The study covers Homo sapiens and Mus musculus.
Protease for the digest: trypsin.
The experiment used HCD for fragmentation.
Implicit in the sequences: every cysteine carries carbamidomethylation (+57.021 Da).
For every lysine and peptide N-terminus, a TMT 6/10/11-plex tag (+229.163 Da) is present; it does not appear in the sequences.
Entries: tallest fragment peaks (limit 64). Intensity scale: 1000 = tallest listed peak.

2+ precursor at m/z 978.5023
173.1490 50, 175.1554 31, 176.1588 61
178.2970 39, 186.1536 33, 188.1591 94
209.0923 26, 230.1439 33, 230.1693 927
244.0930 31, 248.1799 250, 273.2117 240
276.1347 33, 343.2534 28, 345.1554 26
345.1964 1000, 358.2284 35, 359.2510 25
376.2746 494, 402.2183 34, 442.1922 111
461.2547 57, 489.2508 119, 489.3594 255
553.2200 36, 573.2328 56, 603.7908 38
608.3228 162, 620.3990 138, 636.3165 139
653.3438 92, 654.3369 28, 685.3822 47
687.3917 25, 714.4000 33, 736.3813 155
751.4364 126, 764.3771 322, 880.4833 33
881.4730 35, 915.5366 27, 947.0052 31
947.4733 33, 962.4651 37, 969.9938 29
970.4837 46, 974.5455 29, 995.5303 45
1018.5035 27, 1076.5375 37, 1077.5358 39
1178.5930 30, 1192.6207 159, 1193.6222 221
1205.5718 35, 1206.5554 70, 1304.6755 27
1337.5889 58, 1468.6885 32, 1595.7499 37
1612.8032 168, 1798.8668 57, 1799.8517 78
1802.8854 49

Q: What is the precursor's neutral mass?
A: 1954.990 Da, found by subtracting 1.00728 from the m/z and multiplying the difference by 2.

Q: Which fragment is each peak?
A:
376.2746	y1 +K
489.3594	y2 +L
620.3990	y3 +M
751.4364	y4 +M
880.4833	y5 +E
1192.6207	y8 +PTN
345.1964	b1 +N[+0.9840]
402.2183	b2 +G
489.2508	b3 +S
636.3165	b4 +F
764.3771	b5 +Q
1205.5718	b9
359.2510	y1-NH3
461.2547	a3
608.3228	a4
736.3813	a5
969.9938	precursor-NH3++
244.0930	int NE
276.1347	int FQ
442.1922	int PTNE
573.2328	int PTNEM
230.1693	whole tag
1193.6222	y8 M+1

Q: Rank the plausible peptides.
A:
#1 N[+0.9840]GSFQPTNEMMLK | 99%

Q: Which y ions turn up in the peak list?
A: y1, y2, y3, y4, y5 and y8.

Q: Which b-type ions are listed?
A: b1, b2, b3, b4, b5 and b9.